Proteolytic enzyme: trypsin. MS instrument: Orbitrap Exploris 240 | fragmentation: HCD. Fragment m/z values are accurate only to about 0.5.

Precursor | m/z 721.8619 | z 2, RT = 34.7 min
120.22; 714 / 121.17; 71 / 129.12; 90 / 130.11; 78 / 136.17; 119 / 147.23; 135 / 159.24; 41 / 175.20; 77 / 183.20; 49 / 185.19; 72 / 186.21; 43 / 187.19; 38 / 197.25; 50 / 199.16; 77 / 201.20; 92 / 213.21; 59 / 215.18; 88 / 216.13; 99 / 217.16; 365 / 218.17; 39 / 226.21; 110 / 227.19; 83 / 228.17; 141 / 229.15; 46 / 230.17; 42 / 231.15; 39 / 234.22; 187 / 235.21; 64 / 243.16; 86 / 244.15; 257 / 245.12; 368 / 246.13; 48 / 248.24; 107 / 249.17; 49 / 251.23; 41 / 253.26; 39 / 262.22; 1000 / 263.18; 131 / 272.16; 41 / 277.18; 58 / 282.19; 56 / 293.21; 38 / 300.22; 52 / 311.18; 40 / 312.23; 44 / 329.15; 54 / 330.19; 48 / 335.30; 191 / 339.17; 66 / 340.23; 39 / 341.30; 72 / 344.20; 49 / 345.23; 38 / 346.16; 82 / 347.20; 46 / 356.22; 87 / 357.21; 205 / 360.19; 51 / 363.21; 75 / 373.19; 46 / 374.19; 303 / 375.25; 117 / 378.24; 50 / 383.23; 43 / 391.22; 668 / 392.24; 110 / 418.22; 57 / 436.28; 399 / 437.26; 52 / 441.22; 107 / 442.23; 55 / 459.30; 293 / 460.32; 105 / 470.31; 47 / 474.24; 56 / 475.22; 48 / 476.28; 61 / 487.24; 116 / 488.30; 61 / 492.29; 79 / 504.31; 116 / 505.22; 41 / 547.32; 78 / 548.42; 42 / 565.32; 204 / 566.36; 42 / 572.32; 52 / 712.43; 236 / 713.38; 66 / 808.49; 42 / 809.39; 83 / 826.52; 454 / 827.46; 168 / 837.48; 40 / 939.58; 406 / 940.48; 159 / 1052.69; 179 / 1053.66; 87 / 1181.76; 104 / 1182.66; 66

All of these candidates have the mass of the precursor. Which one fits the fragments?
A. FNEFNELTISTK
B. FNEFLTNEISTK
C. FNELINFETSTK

Option C.

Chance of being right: 99%
Interpreted peaks: y1-H2O (129.12); y1 (147.23); a2 (234.22); b2-H2O (244.15); b2-NH3 (245.12); y2 (248.24); b2 (262.22); y3 (335.30); a3 (363.21); b3-H2O (373.19); b3-NH3 (374.19); b3 (391.22); b3 isotope (392.24); y4-H2O (418.22); y4 (436.28); y4 isotope (437.26); y8++ (470.31); a4 (476.28); b4-NH3 (487.24); b4 (504.31); b4 isotope (505.22); y5-H2O (547.32); y5 (565.32); y5 isotope (566.36); y6 (712.43); y7-H2O (808.49); y7-NH3 (809.39); y7 (826.52); y7 isotope (827.46); y8 (939.58); y8 isotope (940.48); y9 (1052.69); y9 isotope (1053.66); y10 (1181.76); y10 isotope (1182.66)